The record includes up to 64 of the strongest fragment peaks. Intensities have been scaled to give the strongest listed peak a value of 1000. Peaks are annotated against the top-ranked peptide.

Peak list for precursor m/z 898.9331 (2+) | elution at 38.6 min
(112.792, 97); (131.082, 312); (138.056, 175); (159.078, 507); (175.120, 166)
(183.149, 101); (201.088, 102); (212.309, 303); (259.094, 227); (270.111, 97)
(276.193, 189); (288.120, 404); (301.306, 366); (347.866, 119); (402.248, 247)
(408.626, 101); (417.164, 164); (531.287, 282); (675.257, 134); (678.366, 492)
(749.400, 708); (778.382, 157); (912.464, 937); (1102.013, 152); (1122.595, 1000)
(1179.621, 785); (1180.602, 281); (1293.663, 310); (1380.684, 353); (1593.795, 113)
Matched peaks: y9 (1122.60), y7 (912.46), y10 (1179.62), y6 (749.40), b2 (159.08), y5 (678.37), b3 (288.12), y12 (1380.68), a2 (131.08), y11 (1293.66), y4 (531.29), y3 (402.25), int(EE) (259.09), y1 (175.12), b4 (417.16), b7 (675.26), int(AE) (201.09), b3-H2O (270.11)
Best candidate: SAEESNGPIYAFENLR
Certainty: almost certain
Runners-up: none close
PTMs: none; Calculated monoisotopic mass: 1795.8377 Da; Precursor error: +7.8 ppm; Bond coverage: 12 of 15; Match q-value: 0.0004; From protein: Cartilage intermediate layer protein 1 (CILP, O75339); Location: 885-900; Species: Homo sapiens; Termini: one end was not made by the enzyme; Stretches of unproven order: S1-A2, P8-I9, N14-L15

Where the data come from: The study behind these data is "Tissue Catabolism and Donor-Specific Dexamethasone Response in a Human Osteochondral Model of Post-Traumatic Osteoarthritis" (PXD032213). Sample organism: Homo sapiens. Conditions of this sample: material: explant culture medium; clinical group: normal (Collins grade 0-1); treatment: mechanical injury + TNF-alpha/IL-6/sIL-6R; dose: 60% strain impact; 25 ng/mL TNF-alpha + 50 ng/mL IL-6 + 250 ng/mL sIL-6R; time: pooled medium days 3-21; medium: low-glucose phenol red-free DMEM. Protein digestion was performed with trypsin. Acquired on Q Exactive HF-X with HCD.